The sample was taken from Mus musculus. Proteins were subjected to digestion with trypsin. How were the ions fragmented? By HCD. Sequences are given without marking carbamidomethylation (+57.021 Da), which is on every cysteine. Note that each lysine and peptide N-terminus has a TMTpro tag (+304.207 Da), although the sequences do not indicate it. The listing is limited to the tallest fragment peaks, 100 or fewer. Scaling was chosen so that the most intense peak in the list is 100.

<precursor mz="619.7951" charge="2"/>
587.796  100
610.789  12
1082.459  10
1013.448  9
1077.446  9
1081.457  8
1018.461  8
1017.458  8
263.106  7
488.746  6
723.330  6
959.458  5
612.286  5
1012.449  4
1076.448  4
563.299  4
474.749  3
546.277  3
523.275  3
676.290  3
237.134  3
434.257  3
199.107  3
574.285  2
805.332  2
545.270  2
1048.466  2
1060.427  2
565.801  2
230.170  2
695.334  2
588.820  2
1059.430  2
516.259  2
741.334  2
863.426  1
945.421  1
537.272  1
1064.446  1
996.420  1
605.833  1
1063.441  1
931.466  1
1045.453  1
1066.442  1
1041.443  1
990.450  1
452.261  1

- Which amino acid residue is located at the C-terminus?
  The residue is methionine (M).

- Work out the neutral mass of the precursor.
  1237.576 Da, obtained as 2 × (m/z − 1.00728).

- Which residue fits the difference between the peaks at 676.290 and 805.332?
  The step is 129.042; glutamate (E) has residue mass 129.043 and matches it.

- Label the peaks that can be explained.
  263.106 is y2 +PM(+15.99) | 516.259 is y4 +PR | 676.290 is y5 +C | 805.332 is y6 +E | 434.257 is b1 +E | 563.299 is b2 +E | 723.330 is b3 +C | 488.746 is b5++ +PR | 537.272 is b6++ +P | 199.107 is y2-CH4SO | 452.261 is y4-CH4SO | 741.334 is y6-CH4SO | 959.458 is b5-NH3 | 695.334 is a3 | 587.796 is prec-CH4SO++ | 610.789 is prec-H2O++

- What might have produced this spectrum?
    EECPRPM(+15.99): 0.90
  EECPRP(+15.99)M: 0.05

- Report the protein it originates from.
  Microtubule-associated protein 1B (Map1b, P14873), residues 1607 to 1613.

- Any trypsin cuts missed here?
  No missed cleavages.

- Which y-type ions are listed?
  y2, y4, y5 and y6.